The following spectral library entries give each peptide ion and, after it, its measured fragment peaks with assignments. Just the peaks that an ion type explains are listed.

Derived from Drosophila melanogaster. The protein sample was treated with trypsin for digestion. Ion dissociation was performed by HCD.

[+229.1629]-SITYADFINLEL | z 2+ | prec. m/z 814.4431
<120.0811, 587> (imm F)
<132.1022, 24> (y1)
<136.0760, 145> (imm Y)
<159.0765, 24> (internal-AD-CO)
<187.0718, 29> (internal-AD)
<197.1289, 42> (internal-IT-H2O)
<200.1397, 89> (internal-IN-CO)
<215.1397, 51> (internal-IT)
<228.1344, 90> (internal-IN)
<230.1704, 105> (whole tag)
<235.1083, 42> (internal-YA)
<243.1342, 116> (y2-H2O)
<263.1031, 26> (internal-DF)
<317.2028, 54> (b1)
<350.1349, 31> (internal-YAD)
<357.1777, 32> (internal-NLE)
<402.2918, 31> (a2)
<430.2878, 99> (b2)
<513.3240, 46> (b3-H2O)
<531.3358, 189> (b3)
<666.4034, 32> (a4)
<676.3873, 30> (b4-H2O)
<694.3995, 165> (b4)
<765.4367, 89> (b5)
<880.4632, 1000> (b6)
<999.5381, 105> (a7)
<1027.5322, 265> (b7)
<1254.6537, 20> (b9)
P(correct): 0.99

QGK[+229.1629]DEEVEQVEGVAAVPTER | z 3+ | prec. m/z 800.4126
<175.1193, 558> (y1)
<200.1397, 99> (internal-QV-CO)
<201.1236, 161> (internal-EV-CO)
<211.1080, 85> (internal-EV-H2O)
<228.1346, 168> (internal-QV)
<229.1187, 217> (internal-EV)
<230.1704, 216> (whole tag)
<240.0982, 241> (internal-EQ-H2O)
<245.0772, 122> (internal-DE)
<258.1089, 200> (internal-EQ)
<286.1401, 95> (internal-VEG)
<299.1720, 112> (internal-GVAA)
<320.6853, 129> (b4-H2O(2+))
<339.1666, 135> (internal-VEQ-H2O)
<357.1774, 164> (internal-VEQ)
<385.2065, 115> (b5-H2O(2+))
<385.6984, 96> (b5-NH3(2+))
<449.7284, 241> (b6-H2O(2+))
<450.2200, 135> (b6-NH3(2+))
<458.7336, 215> (b6(2+))
<485.2368, 451> (y4-NH3)
<499.2625, 86> (b7-H2O(2+))
<502.2630, 692> (y4)
<508.2681, 115> (b7(2+))
<526.3204, 135> (b3-NH3)
<530.3149, 99> (internal-GK[+229.1629]D)
<563.7838, 129> (b8-H2O(2+))
<572.7888, 145> (b8(2+))
<601.3318, 205> (y5)
<627.8129, 145> (b9-H2O(2+))
<636.8185, 130> (b9(2+))
<641.3473, 304> (b4-NH3)
<658.3752, 150> (b4)
<672.3687, 384> (y6)
<743.4061, 753> (y7)
<770.3895, 325> (b5-NH3)
<787.4177, 138> (b5)
<842.4753, 188> (y8)
<871.4387, 102> (y16(2+))
<888.4667, 100> (a6)
<898.4473, 121> (b6-H2O)
<899.4321, 543> (b6-NH3)
<899.4976, 906> (y9)
<916.4597, 296> (b6)
<998.5022, 228> (b7-NH3)
<1010.5297, 141> (y10-H2O)
<1015.5293, 153> (b7)
<1028.5392, 1000> (y10)
<1144.5718, 262> (b8)
<1238.6393, 80> (y12-NH3)
<1384.7087, 103> (y13)
P(correct): 0.99

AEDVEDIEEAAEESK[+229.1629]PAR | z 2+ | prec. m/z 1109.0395
<102.0554, 147> (imm E)
<158.0924, 39> (y1-NH3)
<173.0921, 549> (a2)
<175.1190, 210> (y1)
<201.0870, 670> (b2)
<230.1702, 808> (whole tag)
<298.1031, 81> (b3-H2O)
<312.1190, 66> (internal-EEA-H2O)
<316.1138, 1000> (b3)
<326.1347, 81> (internal-EDV-H2O)
<326.1822, 94> (y3-NH3)
<330.1292, 65> (internal-EEA)
<340.1500, 41> (internal-EDI-H2O)
<343.2088, 211> (y3)
<344.1451, 162> (internal-EDV)
<358.1603, 80> (internal-EDI)
<387.1872, 139> (a4)
<415.1820, 46> (b4)
<459.1716, 84> (internal-DVED)
<700.4649, 37> (y4)
<787.4993, 110> (y5)
<916.5403, 51> (y6)
<1187.6587, 79> (y9)
<1188.6643, 88> (y9 isotope)
<1316.6965, 33> (y10)
<1317.7053, 39> (y10 isotope)
<1445.7439, 36> (y11)
P(correct): 0.99